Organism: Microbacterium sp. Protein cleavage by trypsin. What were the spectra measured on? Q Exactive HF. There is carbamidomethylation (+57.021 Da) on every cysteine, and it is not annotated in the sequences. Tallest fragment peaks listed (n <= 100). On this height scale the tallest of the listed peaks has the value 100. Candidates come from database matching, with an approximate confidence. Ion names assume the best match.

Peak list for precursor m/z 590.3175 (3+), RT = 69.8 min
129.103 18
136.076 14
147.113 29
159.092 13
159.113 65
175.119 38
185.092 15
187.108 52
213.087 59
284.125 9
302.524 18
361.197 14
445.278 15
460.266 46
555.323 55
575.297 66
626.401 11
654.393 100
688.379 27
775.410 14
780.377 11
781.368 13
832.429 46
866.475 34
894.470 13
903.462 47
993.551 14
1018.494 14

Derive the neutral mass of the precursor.
The calculation (m/z − 1.00728) × 3 returns 1767.931 Da.

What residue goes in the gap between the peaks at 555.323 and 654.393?
The gap is 99.070, which matches valine (V), residue mass 99.068.

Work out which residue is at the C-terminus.
R, that is, arginine.

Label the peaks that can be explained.
175.119  y1
361.197  y2
460.266  y3
575.297  y4
688.379  y5
775.410  y6
832.429  y7
903.462  y8
1018.494  y9
555.323  b5
654.393  b6
866.475  b8
626.401  a6
185.092  PD-CO internal
213.087  PD internal
284.125  PDA internal
159.092  W immonium

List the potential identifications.
IGRVEVPDAGSLDVWR 99%

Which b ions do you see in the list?
b5, b6 and b8.

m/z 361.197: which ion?
The annotation at m/z 361.197 is y2, which stands for the last 2 residues (WR), charge 1+.

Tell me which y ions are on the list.
y1, y2, y3, y4, y5, y6, y7, y8 and y9.

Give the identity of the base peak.
The peak at m/z 654.393 comes from b6, that is, the first 6 residues (IGRVEV), charge 1+.